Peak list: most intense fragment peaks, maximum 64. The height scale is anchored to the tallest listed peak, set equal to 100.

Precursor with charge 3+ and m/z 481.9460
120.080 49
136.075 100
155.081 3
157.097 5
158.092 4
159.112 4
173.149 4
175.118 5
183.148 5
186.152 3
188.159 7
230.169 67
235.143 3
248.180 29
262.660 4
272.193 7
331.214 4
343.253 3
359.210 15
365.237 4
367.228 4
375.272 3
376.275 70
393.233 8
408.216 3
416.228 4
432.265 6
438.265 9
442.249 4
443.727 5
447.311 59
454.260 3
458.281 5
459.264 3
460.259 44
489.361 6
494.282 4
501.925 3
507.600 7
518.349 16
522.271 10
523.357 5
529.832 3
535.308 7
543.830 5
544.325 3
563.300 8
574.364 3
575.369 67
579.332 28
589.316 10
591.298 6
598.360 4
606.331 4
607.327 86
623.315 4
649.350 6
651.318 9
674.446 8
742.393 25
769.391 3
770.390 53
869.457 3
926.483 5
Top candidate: [+229.1629]-ETFYVGAAK[+229.1629] (confidence 99%)
Modified residues: a TMT 6/10/11-plex tag on the N-terminus and a TMT 6/10/11-plex tag on K9 | Molecular formula: C62[13C]8H108N12[15N]2O18 | Theoretical neutral mass: 1442.8175 Da | Error: -0.9 ppm | Explained intensity: 75% | Protein match: Fas apoptotic inhibitory molecule 1 (FAIM, Q9NVQ4) | Residues: 52-60 | Neutral mass: 1442.816 Da | Residues whose order the peaks leave open: none
Matched peaks:
y1 +K[+229.1629] 376.275
y2 +A 447.311
y3 +A 518.349
y4 +G 575.369
b1 +[+229.1629]-E 359.210
b2 +T 460.259
b3 +F 607.327
b4 +Y 770.390
b5 +V 869.457
b6 +G 926.483
b2-H2O 442.249
b3-H2O 589.316
a1 331.214
a2 432.265
a3 579.332
a4 742.393
internal VG 157.097
immonium F 120.080
immonium Y 136.075
whole tag 230.169

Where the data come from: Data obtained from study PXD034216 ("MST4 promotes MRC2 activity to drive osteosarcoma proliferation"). This sample is of Homo sapiens origin. For digestion, trypsin was used. Setup: Orbitrap Fusion, HCD.